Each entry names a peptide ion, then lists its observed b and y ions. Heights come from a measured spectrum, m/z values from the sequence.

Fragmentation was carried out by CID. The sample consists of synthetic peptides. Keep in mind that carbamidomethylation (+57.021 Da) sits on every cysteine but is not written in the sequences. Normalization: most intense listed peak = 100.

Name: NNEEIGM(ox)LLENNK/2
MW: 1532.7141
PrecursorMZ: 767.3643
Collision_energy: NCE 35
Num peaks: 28
229.093 4 b2
261.156 8 y2
358.136 12 b3
365.708 1 y6^2
375.199 25 y3
439.226 1 y7^2
467.737 1 y8^2
487.178 33 b4
504.241 54 y4
524.279 5 y9^2
600.262 29 b5
617.325 28 y5
653.321 9 y11^2
657.284 5 b6
710.343 11 y12^2
730.409 28 y6
804.319 7 b7
877.445 12 y7
917.403 24 b8
934.466 100 y8
1030.487 40 b9
1047.550 55 y9
1159.530 26 b10
1176.593 26 y10
1273.573 17 b11
1305.635 14 y11
1387.616 9 b12
1419.678 1 y12

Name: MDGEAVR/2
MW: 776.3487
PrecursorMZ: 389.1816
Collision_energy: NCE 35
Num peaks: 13
175.119 48 y1
247.075 53 b2
266.148 4 y5^2
274.187 36 y2
304.096 20 b3
323.661 6 y6^2
345.224 41 y3
433.139 10 b4
474.267 58 y4
504.176 9 b5
531.289 100 y5
603.244 17 b6
646.315 72 y6

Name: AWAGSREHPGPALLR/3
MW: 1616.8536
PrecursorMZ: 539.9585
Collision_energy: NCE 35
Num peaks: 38
175.119 2 y1
201.147 1 y3^2
258.124 12 b2
285.192 13 y5^2
288.203 1 y2
315.161 1 b6^2
329.161 2 b3
362.229 60 y7^2
386.182 1 b4
401.287 4 y3
430.759 2 y8^2
448.212 18 b8^2
472.324 5 y4
473.214 2 b5
495.280 2 y9^2
496.738 4 b9^2
525.249 19 b10^2
569.377 24 y5
573.331 3 y10^2
573.776 3 b11^2
609.294 2 b12^2
616.847 2 y11^2
626.398 15 y6
629.315 1 b6
645.357 28 y12^2
665.836 2 b13^2
680.876 100 y13^2
722.378 7 b14^2
723.451 22 y7
758.358 2 b7
773.916 1 y14^2
860.510 1 y8
895.417 42 b8
989.553 1 y9
992.470 1 b9
1049.491 1 b10
1145.654 1 y10
1146.544 1 b11

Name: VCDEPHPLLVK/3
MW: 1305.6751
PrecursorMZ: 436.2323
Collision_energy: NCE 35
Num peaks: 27
147.113 2 y1
180.136 1 y3^2
246.181 2 y2
260.106 15 b2
285.205 5 y5^2
353.734 4 y6^2
359.265 1 y3
369.647 10 b6^2
375.133 7 b3
402.261 81 y7^2
418.174 1 b7^2
466.782 3 y8^2
472.349 1 y4
504.176 22 b4
524.295 81 y9^2
531.258 8 b9^2
569.402 25 y5
580.792 2 b10^2
601.229 1 b5
604.311 100 y10^2
706.461 1 y6
738.288 2 b6
803.514 5 y7
932.556 1 y8
948.424 1 b8
1047.583 1 y9
1061.508 2 b9

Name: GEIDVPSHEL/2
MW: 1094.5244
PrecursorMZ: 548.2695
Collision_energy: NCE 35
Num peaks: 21
187.071 3 b2
261.145 1 y2
291.648 1 y5^2
300.155 6 b3
341.182 1 y6^2
398.203 1 y3
415.182 5 b4
418.201 1 b8^2
455.237 15 y8^2
482.722 3 b9^2
485.235 2 y4
514.251 65 b5
519.759 1 y9^2
582.288 100 y5
611.304 1 b6
681.357 9 y6
698.336 1 b7
796.384 18 y7
835.394 1 b8
909.468 7 y8
964.437 2 b9

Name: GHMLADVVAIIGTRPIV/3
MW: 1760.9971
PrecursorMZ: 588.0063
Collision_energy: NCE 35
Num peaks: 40
195.088 1 b2
231.170 3 y2
293.190 1 y5^2
313.142 2 b6^2
326.128 1 b3
328.223 29 y3
378.242 4 y7^2
412.210 3 b8^2
439.212 2 b4
447.729 14 b9^2
470.303 3 y9^2
484.324 19 y4
504.271 1 b10^2
510.249 3 b5
560.813 100 b11^2
569.371 11 y11^2
585.372 1 y5
625.276 7 b6
639.847 16 b13^2
642.393 61 y6
662.403 1 y13^2
717.898 98 b14^2
718.945 25 y14^2
724.345 3 b7
755.477 11 y7
766.424 3 b15^2
784.466 1 y15^2
822.966 17 b16^2
823.413 17 b8
852.995 1 y16^2
868.561 2 y8
894.450 10 b9
939.599 1 y9
1007.534 10 b10
1038.667 1 y10
1120.618 1 b11
1137.735 1 y11
1177.640 1 b12
1278.688 1 b13
1436.884 1 y14

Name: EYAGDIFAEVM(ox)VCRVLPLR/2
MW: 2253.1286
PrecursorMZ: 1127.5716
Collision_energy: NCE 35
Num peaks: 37
364.150 1 b3
385.256 2 y3
421.172 1 b4
498.340 1 y4
536.199 1 b5
580.326 1 y9^2
597.408 2 y5
629.860 2 y10^2
649.283 1 b6
694.381 1 y11^2
729.900 1 y12^2
753.509 1 y6
796.351 1 b7
803.434 1 y13^2
867.388 1 b8
913.540 1 y7
917.489 1 y15^2
946.000 1 y16^2
981.519 1 y17^2
996.431 2 b9
1012.608 1 y8
1040.516 1 b18^2
1063.050 7 y18^2
1095.499 100 b10
1159.644 1 y9
1242.535 1 b11
1258.712 1 y10
1341.603 1 b12
1387.755 1 y11
1458.792 1 y12
1501.634 1 b13
1657.735 1 b14
1718.944 1 y14
1756.803 1 b15
1833.971 1 y15
1869.887 1 b16
1966.940 1 b17

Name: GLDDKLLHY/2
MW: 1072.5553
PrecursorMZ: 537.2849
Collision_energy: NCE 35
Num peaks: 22
171.113 5 b2
182.081 3 y1
265.134 1 b5^2
273.158 1 y4^2
286.140 6 b3
319.140 22 y2
321.676 1 b6^2
337.205 2 y5^2
378.219 1 b7^2
394.719 13 y6^2
401.167 7 b4
446.748 100 b8^2
452.232 35 y7^2
508.774 3 y8^2
529.262 13 b5
545.308 7 y4
642.346 7 b6
673.403 13 y5
755.430 35 b7
788.430 12 y6
892.489 9 b8
903.457 24 y7

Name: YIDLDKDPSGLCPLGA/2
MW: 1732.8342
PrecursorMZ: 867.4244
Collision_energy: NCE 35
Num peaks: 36
260.160 1 y3
277.155 3 b2
357.213 47 y4
392.182 12 b3
480.737 1 b8^2
505.266 8 b4
517.244 80 y5
524.253 1 b9^2
615.295 1 y12^2
620.293 21 b5
630.328 7 y6
671.837 4 y13^2
687.349 8 y7
689.321 8 b12^2
729.351 10 y14^2
737.848 12 b13^2
748.388 18 b6
774.381 6 y8
785.893 16 y15^2
794.390 74 b14^2
822.901 55 b15^2
863.415 1 b7
871.434 1 y9
960.467 3 b8
986.461 26 y10
1047.499 15 b9
1104.521 7 b10
1114.556 20 y11
1217.605 100 b11
1229.583 22 y12
1342.667 7 y13
1377.635 99 b12
1457.694 12 y14
1474.688 1 b13
1570.778 1 y15
1587.772 1 b14